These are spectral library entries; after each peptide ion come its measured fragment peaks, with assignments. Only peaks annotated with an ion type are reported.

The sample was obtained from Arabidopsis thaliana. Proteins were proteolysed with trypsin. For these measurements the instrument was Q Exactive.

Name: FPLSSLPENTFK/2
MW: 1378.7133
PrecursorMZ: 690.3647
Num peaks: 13
445.245 69 b4+
509.271 74 y4+
589.260 57 int(PENTF)
607.828 95 y11-H2O++
616.838 257 y11++
645.361 46 b6+
718.352 79 y6-NH3+
735.376 870 y6+
848.457 155 y7+
935.486 296 y8+
1004.501 90 y9-H2O+
1022.517 999 y9+
1135.603 654 y10+
Match probability: 99%

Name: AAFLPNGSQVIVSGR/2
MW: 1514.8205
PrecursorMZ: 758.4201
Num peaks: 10
531.324 38 y5+
548.797 21 y11-NH3++
557.309 185 y11++
613.849 40 y12++
630.391 30 y6+
845.476 19 y8+
902.505 67 y9+
1016.542 70 y10+
1096.569 51 y11-NH3+
1113.602 999 y11+
Match probability: 99%